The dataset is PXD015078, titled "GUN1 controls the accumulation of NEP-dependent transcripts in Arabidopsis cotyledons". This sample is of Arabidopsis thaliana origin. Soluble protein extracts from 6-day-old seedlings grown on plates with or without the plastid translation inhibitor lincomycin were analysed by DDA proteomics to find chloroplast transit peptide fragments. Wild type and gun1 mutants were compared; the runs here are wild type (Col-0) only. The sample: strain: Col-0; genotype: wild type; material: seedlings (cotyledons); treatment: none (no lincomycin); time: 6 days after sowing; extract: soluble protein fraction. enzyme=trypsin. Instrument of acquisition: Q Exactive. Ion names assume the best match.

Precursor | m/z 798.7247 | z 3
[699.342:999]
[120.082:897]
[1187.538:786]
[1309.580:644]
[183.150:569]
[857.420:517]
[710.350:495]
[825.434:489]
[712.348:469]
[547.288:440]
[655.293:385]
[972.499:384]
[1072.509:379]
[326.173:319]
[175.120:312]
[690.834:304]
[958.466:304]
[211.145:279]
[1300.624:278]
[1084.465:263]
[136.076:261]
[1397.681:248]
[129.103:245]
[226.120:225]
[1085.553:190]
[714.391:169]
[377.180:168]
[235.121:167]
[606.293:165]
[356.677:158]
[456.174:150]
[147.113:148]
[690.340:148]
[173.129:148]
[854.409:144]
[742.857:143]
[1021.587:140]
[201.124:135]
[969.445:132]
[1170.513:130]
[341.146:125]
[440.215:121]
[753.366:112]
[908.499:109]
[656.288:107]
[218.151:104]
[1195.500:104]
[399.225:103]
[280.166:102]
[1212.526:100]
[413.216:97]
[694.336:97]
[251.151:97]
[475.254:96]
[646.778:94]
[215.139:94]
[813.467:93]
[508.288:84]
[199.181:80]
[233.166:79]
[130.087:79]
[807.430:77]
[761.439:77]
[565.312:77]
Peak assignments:
147.11,y1 +K
218.15,y2 +A
475.25,y4 +QE
606.29,y5 +M
753.37,y6 +F
377.18,y6²⁺
854.41,y7 +T
969.45,y8 +D
1084.47,y9 +D
1212.53,y10 +Q
1309.58,y11 +P
655.29,y11²⁺
1072.51,y19²⁺
251.15,b2 +LH
508.29,b5 +TGV
565.31,b6 +G
712.35,b7 +M[Oxidation]
356.68,b7²⁺
825.43,b8 +I
413.22,b8²⁺
972.50,b9 +F
129.10,y1-H2O
130.09,y1-NH3
201.12,y2-NH3
1195.50,y10-NH3
646.78,y11-NH3²⁺
694.34,b7-H2O
807.43,b8-H2O
908.50,b9-CH4SO
1021.59,b10-CH4SO
183.15,int(LP-CO)
211.15,int(LP)
226.12,int(PQ)
341.15,int(PQD)
456.17,int(PQDD)
120.08,immonium F
Proposed sequence: LHTGVGM[Oxidation]IFLPQDDTFMQEAK
Probability: 99%
Other possibilities: none found
Mods: oxidation on M7
Elemental formula: C106H164N26O33S2
Calculated mass: 2393.1396 Da
Explained intensity: 53%
Bonds covered: 16 of 20
Precursor neutral mass: 2393.152 Da